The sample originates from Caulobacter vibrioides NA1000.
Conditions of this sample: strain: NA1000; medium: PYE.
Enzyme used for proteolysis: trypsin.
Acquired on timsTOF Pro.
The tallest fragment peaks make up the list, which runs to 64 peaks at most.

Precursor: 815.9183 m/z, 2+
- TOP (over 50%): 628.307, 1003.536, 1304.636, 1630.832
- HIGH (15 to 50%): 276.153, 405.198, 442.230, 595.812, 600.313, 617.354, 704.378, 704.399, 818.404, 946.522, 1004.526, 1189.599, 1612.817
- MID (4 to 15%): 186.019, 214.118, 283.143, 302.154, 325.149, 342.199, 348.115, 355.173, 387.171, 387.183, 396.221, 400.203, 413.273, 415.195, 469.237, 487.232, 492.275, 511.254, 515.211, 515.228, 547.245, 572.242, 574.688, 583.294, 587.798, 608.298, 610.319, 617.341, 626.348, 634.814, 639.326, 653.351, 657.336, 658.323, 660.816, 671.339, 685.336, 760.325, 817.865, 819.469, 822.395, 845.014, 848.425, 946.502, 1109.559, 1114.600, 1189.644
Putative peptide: GGVIDWGELSLVEEK - 99%
Chemical formula: C73H115N17O25; Error: -1.8 ppm; Matched intensity: 57%; Cleavages seen: 9 of 14; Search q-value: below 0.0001; Measured neutral mass: 1629.822 Da; Stretches of unproven order: G1-V3, E8-L9, L11-V12, E14-K15
Fragment assignments: b(3) at 214.118; y(2) at 276.153; internal LVE at 342.199; y(3)-H2O at 387.183; y(3) at 405.198; internal LSLV at 413.273; internal IDW at 415.195; b(5) at 442.230; y(4)-NH3 at 487.232; y(5)-NH3 at 600.313; y(5) at 617.354; b(6) at 628.307; a(7) at 657.336; b(7) at 685.336; y(6) at 704.378; y(8) at 946.502; y(9) at 1003.536; b(11)-H2O at 1109.559; y(10) at 1189.599; y(11) at 1304.636; precursor at 1630.832